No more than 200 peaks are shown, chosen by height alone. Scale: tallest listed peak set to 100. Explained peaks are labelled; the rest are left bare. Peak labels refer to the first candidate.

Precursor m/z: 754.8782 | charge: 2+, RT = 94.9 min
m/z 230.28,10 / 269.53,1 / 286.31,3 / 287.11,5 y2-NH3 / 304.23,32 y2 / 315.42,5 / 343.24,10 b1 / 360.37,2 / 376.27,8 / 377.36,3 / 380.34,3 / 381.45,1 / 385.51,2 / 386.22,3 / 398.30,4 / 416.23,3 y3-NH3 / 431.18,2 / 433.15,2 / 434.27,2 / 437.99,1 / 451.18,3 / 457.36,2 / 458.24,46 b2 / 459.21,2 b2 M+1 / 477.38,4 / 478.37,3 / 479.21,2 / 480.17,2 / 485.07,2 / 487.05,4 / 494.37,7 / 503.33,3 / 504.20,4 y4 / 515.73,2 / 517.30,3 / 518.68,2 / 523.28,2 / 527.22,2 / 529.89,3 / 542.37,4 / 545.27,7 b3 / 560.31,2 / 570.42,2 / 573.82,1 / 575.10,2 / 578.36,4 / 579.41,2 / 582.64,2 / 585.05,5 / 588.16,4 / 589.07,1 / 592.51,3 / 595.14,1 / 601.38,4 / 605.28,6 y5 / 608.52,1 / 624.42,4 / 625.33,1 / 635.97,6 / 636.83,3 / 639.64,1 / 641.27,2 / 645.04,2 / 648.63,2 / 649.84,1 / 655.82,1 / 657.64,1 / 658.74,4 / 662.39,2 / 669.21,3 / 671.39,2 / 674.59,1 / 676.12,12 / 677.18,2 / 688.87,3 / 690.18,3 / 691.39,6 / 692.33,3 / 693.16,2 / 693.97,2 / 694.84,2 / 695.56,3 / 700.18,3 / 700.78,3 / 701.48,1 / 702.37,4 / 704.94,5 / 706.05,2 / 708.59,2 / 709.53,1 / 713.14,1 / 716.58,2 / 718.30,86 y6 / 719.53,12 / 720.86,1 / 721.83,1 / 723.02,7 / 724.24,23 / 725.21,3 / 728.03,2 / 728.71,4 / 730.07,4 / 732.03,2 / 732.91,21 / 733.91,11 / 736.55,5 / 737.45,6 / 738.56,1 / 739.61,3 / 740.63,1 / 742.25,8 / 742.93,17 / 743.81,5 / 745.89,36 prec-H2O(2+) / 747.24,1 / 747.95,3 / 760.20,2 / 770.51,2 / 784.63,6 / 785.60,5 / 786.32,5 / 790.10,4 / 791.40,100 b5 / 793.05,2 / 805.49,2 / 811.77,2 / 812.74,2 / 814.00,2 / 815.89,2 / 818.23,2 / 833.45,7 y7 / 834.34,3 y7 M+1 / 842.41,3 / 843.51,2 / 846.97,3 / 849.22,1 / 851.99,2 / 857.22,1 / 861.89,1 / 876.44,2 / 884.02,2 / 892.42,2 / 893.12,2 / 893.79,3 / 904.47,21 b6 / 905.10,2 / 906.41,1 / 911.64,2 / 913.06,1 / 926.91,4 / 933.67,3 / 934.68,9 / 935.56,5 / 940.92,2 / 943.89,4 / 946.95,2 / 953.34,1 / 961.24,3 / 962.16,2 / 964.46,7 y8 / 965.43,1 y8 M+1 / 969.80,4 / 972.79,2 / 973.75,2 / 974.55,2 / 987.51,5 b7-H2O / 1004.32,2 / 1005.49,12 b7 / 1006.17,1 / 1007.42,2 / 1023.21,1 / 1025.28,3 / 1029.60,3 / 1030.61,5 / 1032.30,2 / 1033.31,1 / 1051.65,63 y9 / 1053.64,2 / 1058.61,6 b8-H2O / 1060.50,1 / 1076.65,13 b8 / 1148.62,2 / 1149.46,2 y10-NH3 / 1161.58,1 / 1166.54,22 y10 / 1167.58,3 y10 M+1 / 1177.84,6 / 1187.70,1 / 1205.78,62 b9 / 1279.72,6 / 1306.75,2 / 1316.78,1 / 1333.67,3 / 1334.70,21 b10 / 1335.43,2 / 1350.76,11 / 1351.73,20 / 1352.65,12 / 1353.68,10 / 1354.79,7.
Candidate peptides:
#1 [+229.1629]-LDSMDITAEER - high
Modified residues: a TMT 6/10/11-plex tag on the N-terminus | Molecular formula: C59[13C]4H106N15[15N]O24S | Theoretical neutral mass: 1507.7391 Da | Mass error: +1.8 ppm | Share of listed intensity explained: 50% | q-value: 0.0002 | From protein: Leucine rich repeat family protein (PAPYR_1796, A0ABQ8UTL3) | Organism: Paratrimastix pyriformis | Precursor neutral mass: 1507.742 Da | Order not fixed by the main ion series: none

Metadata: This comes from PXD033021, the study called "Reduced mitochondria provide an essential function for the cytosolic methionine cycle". Source species: Paratrimastix pyriformis. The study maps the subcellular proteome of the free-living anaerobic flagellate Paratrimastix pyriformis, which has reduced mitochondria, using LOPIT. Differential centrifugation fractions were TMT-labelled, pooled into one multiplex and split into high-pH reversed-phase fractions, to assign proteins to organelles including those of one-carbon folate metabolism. Recorded for this sample: material: cells; tmt channels: differential centrifugation subcellular fractions (LOPIT). Digestion: trypsin. Spectra from Orbitrap Fusion, fragmentation method CID. Fragment tolerance: 0.5 m/z.